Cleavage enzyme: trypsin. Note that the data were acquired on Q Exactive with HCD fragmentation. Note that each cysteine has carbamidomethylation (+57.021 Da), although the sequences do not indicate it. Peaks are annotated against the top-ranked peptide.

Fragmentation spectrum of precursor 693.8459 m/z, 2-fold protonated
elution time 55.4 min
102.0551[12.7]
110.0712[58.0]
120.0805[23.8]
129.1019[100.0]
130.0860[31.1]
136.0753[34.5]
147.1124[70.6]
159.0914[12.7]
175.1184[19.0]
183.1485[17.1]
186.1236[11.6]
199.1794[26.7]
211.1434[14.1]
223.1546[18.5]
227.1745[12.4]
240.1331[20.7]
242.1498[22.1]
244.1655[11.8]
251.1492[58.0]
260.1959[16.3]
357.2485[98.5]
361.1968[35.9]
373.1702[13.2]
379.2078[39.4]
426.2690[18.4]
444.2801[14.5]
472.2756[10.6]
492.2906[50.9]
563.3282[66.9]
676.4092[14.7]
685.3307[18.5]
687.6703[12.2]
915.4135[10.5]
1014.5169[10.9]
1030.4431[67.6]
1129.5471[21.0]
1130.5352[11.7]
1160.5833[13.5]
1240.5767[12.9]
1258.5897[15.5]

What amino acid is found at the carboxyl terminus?
Lysine, K.

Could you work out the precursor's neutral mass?
The expression (m/z − 1.00728) × 2 evaluates to 1385.677 Da.

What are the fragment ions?
147.1124: y1 +K | 260.1959: y2 +I | 357.2485: y3 +P | 472.2756: y4 +D | 1014.5169: y8 | 1129.5471: y9 +D | 1258.5897: y10 +E | 373.1702: b3 +KED | 915.4135: b7 | 1030.4431: b8 +D | 1240.5767: b10 +PI | 129.1019: y1-H2O | 130.0860: y1-NH3 | 240.1331: b2-H2O | 685.3307: parent-NH3++ | 102.0551: imm(E) | 159.0914: imm(W)

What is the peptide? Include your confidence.
* KEDWNEIDPIK | very strong, 99%

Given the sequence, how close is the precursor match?
With a calculated m/z of 693.8486, the error comes to -3.9 ppm.

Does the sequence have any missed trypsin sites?
1 missed: after K1.

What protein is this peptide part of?
Polypeptide N-acetylgalactosaminyltransferase 2 (GALNT2, Q10471), residues 42 to 52.

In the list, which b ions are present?
b3, b7, b8 and b10.